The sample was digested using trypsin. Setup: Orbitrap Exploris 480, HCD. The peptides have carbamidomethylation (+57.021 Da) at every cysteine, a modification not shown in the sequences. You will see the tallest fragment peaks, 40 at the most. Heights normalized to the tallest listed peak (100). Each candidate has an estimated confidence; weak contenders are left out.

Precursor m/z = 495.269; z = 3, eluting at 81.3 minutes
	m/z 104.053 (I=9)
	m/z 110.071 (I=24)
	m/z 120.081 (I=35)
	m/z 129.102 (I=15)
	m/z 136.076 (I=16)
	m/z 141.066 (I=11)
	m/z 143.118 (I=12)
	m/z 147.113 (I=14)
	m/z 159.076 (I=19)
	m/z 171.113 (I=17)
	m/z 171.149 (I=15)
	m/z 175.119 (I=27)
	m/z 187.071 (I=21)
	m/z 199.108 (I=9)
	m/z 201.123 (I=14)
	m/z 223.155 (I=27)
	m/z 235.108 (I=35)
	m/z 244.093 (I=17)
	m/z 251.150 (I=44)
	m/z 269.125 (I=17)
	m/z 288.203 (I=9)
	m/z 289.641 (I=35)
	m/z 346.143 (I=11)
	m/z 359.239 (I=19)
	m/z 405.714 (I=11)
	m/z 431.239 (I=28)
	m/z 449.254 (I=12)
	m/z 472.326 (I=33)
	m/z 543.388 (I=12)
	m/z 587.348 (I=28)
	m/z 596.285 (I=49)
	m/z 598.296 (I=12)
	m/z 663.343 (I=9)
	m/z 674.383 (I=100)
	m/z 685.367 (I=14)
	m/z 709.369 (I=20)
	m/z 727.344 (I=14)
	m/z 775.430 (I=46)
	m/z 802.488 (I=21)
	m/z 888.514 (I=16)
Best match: HLPTM(ox)LTSDLALR, probability 99%
Modified residues: oxidation on M5 | Matched intensity: 64% | Bonds covered: 10 of 12 | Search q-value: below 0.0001 | Observed mass: 1482.785 Da | Stretches of unproven order: H1-L2, P3-T4
Assignments:
	m/z 104.053 (I=9) imm. M
	m/z 110.071 (I=24) imm. H
	m/z 120.081 (I=35) unknown
	m/z 129.102 (I=15) unknown
	m/z 136.076 (I=16) unknown
	m/z 141.066 (I=11) unknown
	m/z 143.118 (I=12) unknown
	m/z 147.113 (I=14) unknown
	m/z 159.076 (I=19) unknown
	m/z 171.113 (I=17) PT-CO internal
	m/z 171.149 (I=15) unknown
	m/z 175.119 (I=27) y1
	m/z 187.071 (I=21) unknown
	m/z 199.108 (I=9) PT internal
	m/z 201.123 (I=14) unknown
	m/z 223.155 (I=27) a2
	m/z 235.108 (I=35) unknown
	m/z 244.093 (I=17) unknown
	m/z 251.150 (I=44) b2
	m/z 269.125 (I=17) unknown
	m/z 288.203 (I=9) y2
	m/z 289.641 (I=35) b5-H2O++
	m/z 346.143 (I=11) PTM(ox) internal
	m/z 359.239 (I=19) y3
	m/z 405.714 (I=11) b7++
	m/z 431.239 (I=28) b4-H2O
	m/z 449.254 (I=12) b4
	m/z 472.326 (I=33) y4
	m/z 543.388 (I=12) unknown
	m/z 587.348 (I=28) y5
	m/z 596.285 (I=49) b5
	m/z 598.296 (I=12) unknown
	m/z 663.343 (I=9) unknown
	m/z 674.383 (I=100) y6
	m/z 685.367 (I=14) unknown
	m/z 709.369 (I=20) b6
	m/z 727.344 (I=14) unknown
	m/z 775.430 (I=46) y7
	m/z 802.488 (I=21) unknown
	m/z 888.514 (I=16) y8